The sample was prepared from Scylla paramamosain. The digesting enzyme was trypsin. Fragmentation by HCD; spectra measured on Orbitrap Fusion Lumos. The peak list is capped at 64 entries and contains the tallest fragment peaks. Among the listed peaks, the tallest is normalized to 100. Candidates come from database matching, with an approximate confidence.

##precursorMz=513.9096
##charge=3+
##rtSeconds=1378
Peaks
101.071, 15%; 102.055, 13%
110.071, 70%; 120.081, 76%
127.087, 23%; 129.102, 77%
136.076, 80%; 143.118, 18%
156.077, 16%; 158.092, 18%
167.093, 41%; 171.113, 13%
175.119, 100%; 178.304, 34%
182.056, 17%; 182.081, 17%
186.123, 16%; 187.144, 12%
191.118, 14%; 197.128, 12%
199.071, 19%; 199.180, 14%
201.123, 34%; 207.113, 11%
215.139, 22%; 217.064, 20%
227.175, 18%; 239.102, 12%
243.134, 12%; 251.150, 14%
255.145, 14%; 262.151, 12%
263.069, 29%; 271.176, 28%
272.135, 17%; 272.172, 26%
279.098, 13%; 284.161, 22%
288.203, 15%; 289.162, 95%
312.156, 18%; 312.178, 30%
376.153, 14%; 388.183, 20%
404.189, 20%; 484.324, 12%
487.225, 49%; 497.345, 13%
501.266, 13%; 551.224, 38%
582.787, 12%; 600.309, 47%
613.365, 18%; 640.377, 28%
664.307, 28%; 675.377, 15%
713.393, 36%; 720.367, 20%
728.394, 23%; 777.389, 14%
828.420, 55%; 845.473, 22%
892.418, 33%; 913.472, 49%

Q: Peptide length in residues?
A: 13 residues.

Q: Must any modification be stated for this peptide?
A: Yes; oxidation on M1 and oxidation on M10.

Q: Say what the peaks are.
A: 158.092 [y1-NH3] | 175.119 [y1] | 199.071 [b2-CH4SO] | 263.069 [b2] | 272.135 [y2-NH3] | 289.162 [y2] | 312.156 [b3-CH4SO] | 376.153 [b3] | 388.183 [int. SGKD] | 404.189 [y3] | 487.225 [y4-CH4SO] | 551.224 [y4] | 582.787 [y10²⁺] | 600.309 [y5-CH4SO] | 664.307 [y5] | 713.393 [y6-CH4SO] | 777.389 [y6] | 828.420 [y7-CH4SO] | 892.418 [y7]

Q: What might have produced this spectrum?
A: M[Oxidation]DLSGKDLLM[Oxidation]DNR
P(correct): 99%